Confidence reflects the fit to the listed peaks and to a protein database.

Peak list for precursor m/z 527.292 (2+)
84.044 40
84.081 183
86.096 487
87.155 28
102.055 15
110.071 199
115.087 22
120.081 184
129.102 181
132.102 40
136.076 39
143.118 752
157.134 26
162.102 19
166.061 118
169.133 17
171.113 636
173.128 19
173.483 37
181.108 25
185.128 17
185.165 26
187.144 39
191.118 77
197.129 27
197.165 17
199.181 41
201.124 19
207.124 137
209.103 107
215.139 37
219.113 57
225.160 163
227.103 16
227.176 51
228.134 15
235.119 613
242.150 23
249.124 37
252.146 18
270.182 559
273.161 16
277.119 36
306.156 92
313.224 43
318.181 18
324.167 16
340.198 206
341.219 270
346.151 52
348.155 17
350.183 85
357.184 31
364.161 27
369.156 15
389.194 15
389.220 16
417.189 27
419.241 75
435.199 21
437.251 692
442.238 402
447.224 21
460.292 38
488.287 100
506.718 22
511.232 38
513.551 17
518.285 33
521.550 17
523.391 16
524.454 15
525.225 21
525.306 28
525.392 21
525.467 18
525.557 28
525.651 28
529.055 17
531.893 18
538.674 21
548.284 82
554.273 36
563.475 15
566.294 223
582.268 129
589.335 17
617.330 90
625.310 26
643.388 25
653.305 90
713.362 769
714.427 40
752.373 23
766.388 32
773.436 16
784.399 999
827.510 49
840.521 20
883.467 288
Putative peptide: GLVAFEPHAL (0.99)
PTMs: none | Chemical formula: C50H76N12O13 | Intensity explained: 80% | Species: Homo sapiens | Neutral mass: 1052.569 Da
Fragment matches:
imm. E-18 84.044
imm. L/I 86.096
imm. E 102.055
imm. H 110.071
imm. F 120.081
y1 132.102
a2 143.118
b2 171.113
HA-28 internal 181.108
y2-18 185.128
AF-28 internal 191.118
PH-28 internal 207.124
HA internal 209.103
AF internal 219.113
EP internal 227.103
PH internal 235.119
FE-28 internal 249.124
b3 270.182
FE internal 277.119
PHA internal 306.156
a4 313.224
VAF internal 318.181
y3 340.198
b4 341.219
EPH-18 internal 346.151
AFE internal 348.155
y6^2+ 357.184
EPH internal 364.161
y4-18 419.241
EPHA internal 435.199
y4 437.251
y8^2+ 442.238
VAFE internal 447.224
a5 460.292
b5 488.287
FEPH internal 511.232
precursor-18^2+ 518.285
y5-18 548.284
y5 566.294
a6 589.335
b6 617.330
y6 713.362
y7-18 766.388
y7 784.399
y8 883.467

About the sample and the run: The material is from Homo sapiens. The study characterises the HLA class I immunopeptidome of an Ewing sarcoma cell line expressing HLA-A*02:01 to find presented epitopes of the tumour-associated antigen LOXHD1. Cells were analysed before and after interferon gamma exposure, and the eluted peptides were fractionated into pools before LC-MS. The sample: run type: fraction series; strain: SK-N-MC expressing HLA-A*02:01; material: cells; health: Ewing sarcoma; treatment: interferon gamma; dose: 100 IU/mL; time: 24 h; extract: HLA class I peptides (bb7.2 immunoprecipitation); fraction: 5. These are peptides measured without any protease digest. Data were collected with HCD fragmentation on Orbitrap Fusion.